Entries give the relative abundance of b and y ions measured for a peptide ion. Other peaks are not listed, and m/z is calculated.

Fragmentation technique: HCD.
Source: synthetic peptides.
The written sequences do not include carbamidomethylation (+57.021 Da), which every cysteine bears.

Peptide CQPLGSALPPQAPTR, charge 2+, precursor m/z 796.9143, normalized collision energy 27
175.12	1	y1
289.10	27	b2
373.22	4	y3
383.71	2	y7^2+
386.15	4	b3
444.26	4	y4
499.23	6	b4
556.25	3	b5
643.29	2	b6
652.87	32	y13^2+
669.37	4	y6
714.32	7	b7
766.42	100	y7
827.41	16	b8
879.50	15	y8
950.54	9	y9
1037.57	11	y10
1094.60	27	y11
1207.68	5	y12
1220.61	6	b12
1304.73	48	y13

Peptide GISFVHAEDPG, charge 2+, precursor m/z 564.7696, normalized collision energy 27
171.11	24	b2
173.09	100	y2
258.14	7	b3
288.12	15	y3
405.21	1	b4
478.73	1	b9^2+
479.72	3	y9^2+
527.25	2	b10^2+
625.26	8	y6
641.34	6	b6
712.38	5	b7
724.33	7	y7
841.42	11	b8
871.39	7	y8
956.45	53	b9
958.43	38	y9

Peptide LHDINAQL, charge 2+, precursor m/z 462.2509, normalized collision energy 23
132.10	54	y1
251.15	8	b2
260.16	14	y2
297.16	12	b5^2+
331.20	4	y3
332.67	77	b6^2+
366.18	11	b3
396.70	24	b7^2+
479.26	21	b4
593.30	69	b5
664.34	100	b6
792.40	92	b7
810.41	2	y7

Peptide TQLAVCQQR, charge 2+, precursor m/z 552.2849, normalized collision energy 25
175.12	3	y1
230.11	85	b2
303.18	3	y2
343.20	30	b3
345.67	1	y5^2+
414.23	15	b4
431.24	5	y3
437.73	9	y7^2+
501.76	4	y8^2+
513.30	6	b5
591.27	38	y4
690.34	40	y5
761.37	69	y6
874.46	100	y7

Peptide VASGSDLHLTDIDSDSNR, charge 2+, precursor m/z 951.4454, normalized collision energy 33
171.11	10	b2
175.12	16	y1
258.14	5	b3
289.16	4	y2
376.19	59	y3
491.22	5	y4
517.23	14	b6
578.25	71	y5
630.31	10	b7
636.79	22	y11^2+
693.28	20	y6
750.85	3	y13^2+
767.37	38	b8
794.37	3	y14^2+
806.36	47	y7
807.37	12	b16^2+
822.88	5	y15^2+
866.39	16	y16^2+
880.45	17	b9
901.91	9	y17^2+
921.39	31	y8
981.50	4	b10
1022.44	100	y9
1096.53	9	b11
1135.52	91	y10
1209.61	3	b12
1272.58	51	y11
1324.64	6	b13
1385.67	10	y12
1500.69	4	y13
1526.70	2	b15